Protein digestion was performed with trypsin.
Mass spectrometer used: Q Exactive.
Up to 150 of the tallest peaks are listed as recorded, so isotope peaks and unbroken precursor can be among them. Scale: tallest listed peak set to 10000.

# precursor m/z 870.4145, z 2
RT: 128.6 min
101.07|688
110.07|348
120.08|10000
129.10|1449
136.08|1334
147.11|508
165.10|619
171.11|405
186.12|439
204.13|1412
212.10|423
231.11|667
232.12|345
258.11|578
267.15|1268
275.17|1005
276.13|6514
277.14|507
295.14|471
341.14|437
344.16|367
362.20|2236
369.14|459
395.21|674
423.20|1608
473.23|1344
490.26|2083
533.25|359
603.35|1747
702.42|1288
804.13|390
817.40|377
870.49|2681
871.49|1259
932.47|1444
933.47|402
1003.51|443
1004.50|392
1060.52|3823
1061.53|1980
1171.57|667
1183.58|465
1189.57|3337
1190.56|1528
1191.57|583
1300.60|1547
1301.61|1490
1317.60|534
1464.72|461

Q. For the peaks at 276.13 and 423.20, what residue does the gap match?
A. The step is 147.07; phenylalanine (F) has residue mass 147.07 and matches it.

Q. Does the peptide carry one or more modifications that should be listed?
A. No, none to report.

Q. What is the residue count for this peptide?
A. Length: 17 residues.

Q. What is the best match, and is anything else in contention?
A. {"GAFFQEGADDVIQSAGK": "99%"}

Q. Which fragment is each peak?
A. 101.07 a2, 120.08 F immonium, 129.10 y1-H2O, 147.11 y1, 186.12 y2-H2O, 204.13 y2, 258.11 int. QE, 267.15 int. FF-CO, 275.17 y3, 276.13 b3, 277.14 b3 iso1, 295.14 int. FF, 344.16 int. QSAG, 362.20 y4, 395.21 a4, 423.20 b4, 473.23 y5-NH3, 490.26 y5, 533.25 b5-H2O, 603.35 y6, 702.42 y7, 932.47 y9, 933.47 y9 iso1, 1003.51 y10, 1060.52 y11, 1061.53 y11 iso1, 1171.57 y12-H2O, 1189.57 y12, 1190.56 y12 iso1, 1191.57 y12 iso2, 1300.60 y13-NH3, 1301.61 y13-NH3 iso1

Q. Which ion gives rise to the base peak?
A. That peak, m/z 120.08, is F immonium: the immonium ion of phenylalanine.

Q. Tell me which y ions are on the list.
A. y1, y2, y3, y4, y5, y6, y7, y9, y10, y11 and y12.